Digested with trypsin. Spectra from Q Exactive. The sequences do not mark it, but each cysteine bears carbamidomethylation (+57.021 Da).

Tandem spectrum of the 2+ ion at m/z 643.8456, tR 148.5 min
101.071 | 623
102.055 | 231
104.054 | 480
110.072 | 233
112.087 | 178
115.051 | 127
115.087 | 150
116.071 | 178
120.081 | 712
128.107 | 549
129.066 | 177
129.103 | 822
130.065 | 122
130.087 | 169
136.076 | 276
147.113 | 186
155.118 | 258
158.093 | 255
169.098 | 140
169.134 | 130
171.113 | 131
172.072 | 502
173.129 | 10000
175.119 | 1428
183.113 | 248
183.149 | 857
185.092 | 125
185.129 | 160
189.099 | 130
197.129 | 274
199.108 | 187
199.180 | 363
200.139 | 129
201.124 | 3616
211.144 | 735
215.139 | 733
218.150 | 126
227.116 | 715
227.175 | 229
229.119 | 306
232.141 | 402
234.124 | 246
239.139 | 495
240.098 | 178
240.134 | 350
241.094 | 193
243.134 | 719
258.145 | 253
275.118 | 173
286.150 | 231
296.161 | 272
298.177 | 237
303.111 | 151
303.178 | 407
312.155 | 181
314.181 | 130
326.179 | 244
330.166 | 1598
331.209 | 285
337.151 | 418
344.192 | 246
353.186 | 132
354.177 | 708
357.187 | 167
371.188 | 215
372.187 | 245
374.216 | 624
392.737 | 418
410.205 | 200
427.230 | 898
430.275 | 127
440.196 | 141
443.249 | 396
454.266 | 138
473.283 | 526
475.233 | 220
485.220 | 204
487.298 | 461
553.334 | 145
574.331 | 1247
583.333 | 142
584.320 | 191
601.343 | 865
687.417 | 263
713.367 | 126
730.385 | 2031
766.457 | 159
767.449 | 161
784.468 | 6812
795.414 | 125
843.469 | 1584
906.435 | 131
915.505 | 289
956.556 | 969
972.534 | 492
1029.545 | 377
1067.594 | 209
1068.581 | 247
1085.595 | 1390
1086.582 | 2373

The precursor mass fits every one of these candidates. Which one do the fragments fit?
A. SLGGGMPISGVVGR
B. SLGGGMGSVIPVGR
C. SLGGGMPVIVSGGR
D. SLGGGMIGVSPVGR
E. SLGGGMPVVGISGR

Answer A: SLGGGMPISGVVGR. Matched b and y fragment ions: 17 for A, 12 for B, 12 for C, 12 for D and 12 for E.

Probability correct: 0.99
Interpreted peaks: y1 = 175.119, y2 = 232.141, y3 = 331.209, y4 = 430.275, y5 = 487.298, y6 = 574.331, y7 = 687.417, y8 = 784.468, y8++ = 392.737, y9 = 915.505, y10 = 972.534, y11 = 1029.545, y12 = 1086.582, b2 = 201.124, b3 = 258.145, b5 = 372.187, b8 = 713.367, y1-NH3 = 158.093, y3-NH3 = 314.181, y8-H2O = 766.457, y8-NH3 = 767.449, b2-H2O = 183.113, b3-H2O = 240.134, b5-H2O = 354.177, b6-H2O = 485.220, a2 = 173.129, a5 = 344.192, GG internal = 115.051, LG internal = 171.113, GGG internal = 172.072, PI-CO internal = 183.149, PI internal = 211.144, PIS internal = 298.177, GGGM internal = 303.111, PISGV internal = 454.266, PISGVV internal = 553.334, Imm-M = 104.054, Imm-R-NH3 = 112.087
Probable second peptide in the scan: TVELLEQVAQR, 2+, precursor 643.36. Ions: y2 = 303.178, b3 = 330.166, y3 = 374.216, b4 = 443.249, y4 = 473.283, y5 = 601.343, y6 = 730.385, y7 = 843.469, y8 = 956.556, y9 = 1085.595